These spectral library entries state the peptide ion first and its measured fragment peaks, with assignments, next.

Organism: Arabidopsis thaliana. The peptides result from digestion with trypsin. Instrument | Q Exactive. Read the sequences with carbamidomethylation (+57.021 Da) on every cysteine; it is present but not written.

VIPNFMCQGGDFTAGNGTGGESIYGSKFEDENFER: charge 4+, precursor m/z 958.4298
  185.17  100 [a2]
  120.08  98 [immonium F]
  1147.02  67 [y21 2+]
  1007.37  66
  359.17  55 [PNF internal]
  982.45  51 [y17 2+]
  1357.61  51 [y11]
  1182.54  48 [y22 2+]
  1520.68  47 [y12]
  1342.70  45
  1138.51  44 [y21-NH3 2+]
  212.10  44 [PN internal]
  1061.48  43 [y19 2+]
  694.32  43 [y5]
  1085.46  43 [y8]
  389.18  42
  213.16  42 [b2]
  175.12  37 [y1]
  233.13  33
  1118.51  31 [y20 2+]
  136.08  31 [immonium Y]
  1174.03  30 [y22-NH3 2+]
  490.21  29 [PNFM internal]
  1032.97  28 [y18 2+]
  1174.51  28 [y32 3+]
  809.35  27 [y6]
  1166.61  27
  778.31  27 [PNFMCQ internal]
  860.90  25 [y14 2+]
  129.10  25
  261.13  24
  1553.23  23
  1086.47  23 [b10-H2O]
  953.93  22 [y16 2+]
  760.84  21 [y12 2+]
  1233.04  20 [y23 2+]
  1367.69  19
  938.39  19 [y7]
  628.25  19
  650.24  19 [PNFMC internal]
  1198.24  19
  1254.59  18
  619.25  18
  1213.56  18 [y9]
  1109.99  18 [y20-NH3 2+]
  1300.58  17 [y10]
  761.35  17
  788.44  17
  1219.53  17 [b11]
  1237.49  17
  1224.55  16 [y23-NH3 2+]
  565.28  16 [y4]
  159.09  16
  1173.52  15 [y22-H2O 2+]
  1225.04  15
  231.12  14
  1138.01  14 [y21-H2O 2+]
  679.31  14 [y11 2+]
  874.40  13
  518.17  13
  1052.48  13 [y19-H2O 2+]
  589.27  12
  1129.50  12
  1111.51  12
Est. probability: 99%

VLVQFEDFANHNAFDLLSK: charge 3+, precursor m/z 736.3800
  185.17  100 [a2]
  213.16  92 [b2]
  234.15  43 [y2]
  228.13  29 [VQ internal]
  884.42  27 [y15 2+]
  201.12  21 [LS internal]
  939.95  20 [y16-NH3 2+]
  460.32  17 [y4]
  129.10  16 [y1-H2O]
  347.23  15 [y3]
  907.49  14 [y8]
  1047.56  14
  120.08  14 [immonium F]
  173.13  13 [LS-CO internal]
  147.11  13 [y1]
  314.21  12 [LLS internal]
  1044.55  11 [y9]
  688.85  10 [y12 2+]
  900.52  9
  811.40  9 [y14 2+ iso1]
  1158.61  9 [y10]
  746.37  9 [y13 2+]
  997.99  9 [y17 2+]
  216.13  9 [y2-H2O]
  392.15  9 [FED internal]
  1229.63  8 [y11]
  211.11  8
  793.45  8 [y7]
  810.89  8 [y14 2+]
  575.34  8 [y5]
  312.23  8 [b3]
  1308.53  7
  658.39  7
  130.09  7 [y1-NH3]
  939.45  7 [y16-H2O 2+]
  983.56  7
  231.11  7
  503.18  7
  1160.63  7
  545.31  7
  709.80  6
  1419.57  6
  1421.61  6
  1535.69  6
  722.41  6 [y6]
  199.18  6
  948.45  6
  875.91  6 [y15-NH3 2+]
  771.47  5
  248.14  5 [QF-CO internal]
  931.44  5
  341.22  5 [LVQ internal]
  802.38  5 [y14-NH3 2+]
  1491.73  5 [y13]
  1376.71  4 [y12]
  585.24  4
  699.29  4
  375.20  4 [VQF internal]
  770.33  4
  259.11  4
  1534.69  4
  1096.64  4
  276.14  4 [QF internal]
  502.19  4
Est. probability: 99%

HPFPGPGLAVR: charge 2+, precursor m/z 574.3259
  766.46  100 [y8]
  364.18  70 [b3-H2O]
  235.12  52 [b2]
  565.32  51 [prec-H2O 2+]
  217.14  32 [PF-CO internal]
  913.53  31 [y9]
  1010.59  27 [y10]
  169.13  22
  129.10  22
  383.73  19 [y8 2+]
  175.12  17 [y1]
  300.16  13
  248.16  13
  120.08  13 [immonium F]
  669.41  12 [y7]
  245.13  10 [PF internal]
  147.11  8
  157.13  8 [LA-CO internal]
  136.08  7
  201.12  7
  382.19  7 [b3]
  185.13  7 [LA internal]
  306.70  7 [y6 2+]
  130.09  7
  612.39  6 [y6]
  341.11  5
  229.12  3
  124.11  3
  812.38  3
  175.09  3
  856.45  3 [b9-H2O]
  171.15  3
  155.08  3 [PG internal]
  166.06  3
  203.09  2
  457.27  2 [y9 2+]
  217.11  2 [b2-H2O]
  599.31  2
  817.88  2
  257.16  2 [y2-NH3]
  207.13  2 [a2]
  694.82  2
  230.15  2
  896.49  2
  493.27  2
  130.07  2
  252.11  2
  261.16  2
  143.12  2
  158.09  2 [y1-NH3]
  752.35  2
  701.33  2
  363.19  2
  258.15  2
  394.25  2
  225.10  2
  422.24  2 [PGPGL internal]
  272.17  2
  195.09  2
  359.12  2
Est. probability: 99%